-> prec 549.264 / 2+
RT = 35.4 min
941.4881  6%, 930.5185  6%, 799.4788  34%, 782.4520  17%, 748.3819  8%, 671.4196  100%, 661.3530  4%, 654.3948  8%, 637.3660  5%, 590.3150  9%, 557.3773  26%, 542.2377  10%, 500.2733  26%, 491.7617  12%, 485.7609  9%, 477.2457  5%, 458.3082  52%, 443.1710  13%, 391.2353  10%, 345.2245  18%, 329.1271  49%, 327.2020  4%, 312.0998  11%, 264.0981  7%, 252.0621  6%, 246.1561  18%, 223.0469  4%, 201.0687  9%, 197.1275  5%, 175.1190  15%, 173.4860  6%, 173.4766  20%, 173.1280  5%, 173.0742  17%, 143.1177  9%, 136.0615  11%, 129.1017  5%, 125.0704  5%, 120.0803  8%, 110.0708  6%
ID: S[Phospho]MQNVLVAR
Probability: 0.99
Competing matches: -
Molecular formula: C42H77N14O16PS
Calculated monoisotopic mass: 1096.5100 Da
Intensity explained: 68%
Source protein: GspE/PulE family protein (K1I37_03660, T0CXN6)
Position in protein: 218-226
Precursor neutral mass: 1096.513 Da
Assigned peaks: y(1) at 175.1190, b(2)-H3PO4 at 201.0687, y(2) at 246.1561, int NVL at 327.2020, b(3)-H3PO4 at 329.1271, y(3) at 345.2245, b(4)-H3PO4 at 443.1710, y(4) at 458.3082, precursor-H3PO4^2+ at 500.2733, b(5)-H3PO4 at 542.2377, y(5) at 557.3773, y(6)-NH3 at 654.3948, y(6) at 671.4196, y(7)-NH3 at 782.4520, y(7) at 799.4788, y(8) at 930.5185

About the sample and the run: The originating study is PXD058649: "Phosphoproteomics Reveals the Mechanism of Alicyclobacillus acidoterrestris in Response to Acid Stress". The origin of the sample is Alicyclobacillus acidoterrestris. Experimental condition: material: cells; medium: AAM medium. Proteins were proteolysed with trypsin. Instrument = Q Exactive HF; fragmentation = HCD.